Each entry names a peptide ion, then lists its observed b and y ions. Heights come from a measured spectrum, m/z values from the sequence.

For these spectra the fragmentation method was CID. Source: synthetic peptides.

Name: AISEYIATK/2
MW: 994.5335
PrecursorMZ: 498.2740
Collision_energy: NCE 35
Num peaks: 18
147.113 3 y1
185.128 218 b2
248.160 35 y2
272.160 27 b3
319.198 49 y3
362.697 1 y6(2+)
401.203 20 b4
406.213 95 y7(2+)
432.282 39 y4
462.755 21 y8(2+)
564.266 24 b5
595.345 84 y5
677.350 33 b6
724.388 62 y6
748.388 36 b7
811.420 999 y7
849.435 15 b8
924.504 2 y8

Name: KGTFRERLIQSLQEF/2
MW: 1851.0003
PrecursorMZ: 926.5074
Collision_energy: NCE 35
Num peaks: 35
295.129 3 y2
423.187 12 y3
434.240 4 b4
438.246 5 b7(2+)
536.271 6 y4
551.330 27 b9(2+)
567.319 4 y9(2+)
590.341 42 b5
615.359 65 b10(2+)
623.304 14 y5
658.875 35 b11(2+)
709.891 17 y11(2+)
715.417 71 b12(2+)
719.383 111 b6
751.362 23 y6
779.447 220 b13(2+)
783.425 29 y12(2+)
833.949 139 y13(2+)
843.968 999 b14(2+)
862.460 153 y14(2+)
864.446 9 y7
875.485 43 b7
977.530 7 y8
988.569 7 b8
1101.653 22 b9
1133.631 166 y9
1229.711 11 b10
1262.674 77 y10
1316.743 2 b11
1418.775 4 y11
1429.827 4 b12
1557.886 1 b13
1565.844 1 y12
1666.891 4 y13
1723.913 3 y14

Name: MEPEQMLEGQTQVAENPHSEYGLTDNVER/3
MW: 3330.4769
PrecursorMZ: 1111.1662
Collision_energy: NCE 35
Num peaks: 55
358.143 2 b3
367.177 21 y6(2+)
403.230 10 y3
452.230 40 y8(2+)
487.186 17 b4
517.273 101 y4
598.283 35 y10(2+)
615.244 76 b5
632.300 42 y5
641.799 30 y11(2+)
710.329 191 y12(2+)
733.348 87 y6
746.285 78 b6
758.855 97 y13(2+)
815.876 171 y14(2+)
846.432 53 y7
859.369 119 b7
880.398 171 y15(2+)
903.453 103 y8
915.916 422 y16(2+)
965.451 253 y17(2+)
988.411 237 b8
1025.454 79 b18(2+)
1029.480 166 y18(2+)
1066.516 217 y9
1080.004 363 y19(2+)
1133.491 149 b20(2+)
1144.033 77 y20(2+)
1172.544 999 y21(2+)
1173.491 173 b10
1195.559 49 y10
1215.023 57 b21(2+)
1237.065 315 y22(2+)
1243.534 55 b22(2+)
1274.539 52 b11
1282.591 144 y11
1293.607 454 y23(2+)
1300.076 67 b23(2+)
1350.599 60 b24(2+)
1359.127 229 y24(2+)
1402.598 97 b12
1408.113 115 b25(2+)
1419.650 34 y12
1465.134 25 b26(2+)
1487.678 66 y26(2+)
1501.666 113 b13
1516.703 47 y13
1572.703 28 b14
1579.190 53 b28(2+)
1630.746 49 y14
1701.746 87 b15
1759.788 12 y15
1815.789 26 b16
1830.825 14 y16
1912.842 2 b17

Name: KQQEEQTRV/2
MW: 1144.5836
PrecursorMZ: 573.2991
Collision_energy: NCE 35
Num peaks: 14
257.161 79 b2
257.635 79 b4(2+)
274.187 128 y2
375.235 373 y3
445.222 45 y7(2+)
503.294 533 y4
509.252 66 y8(2+)
514.760 838 b8(2+)
632.336 515 y5
643.305 26 b5
761.379 566 y6
872.411 67 b7
889.437 999 y7
1017.496 742 y8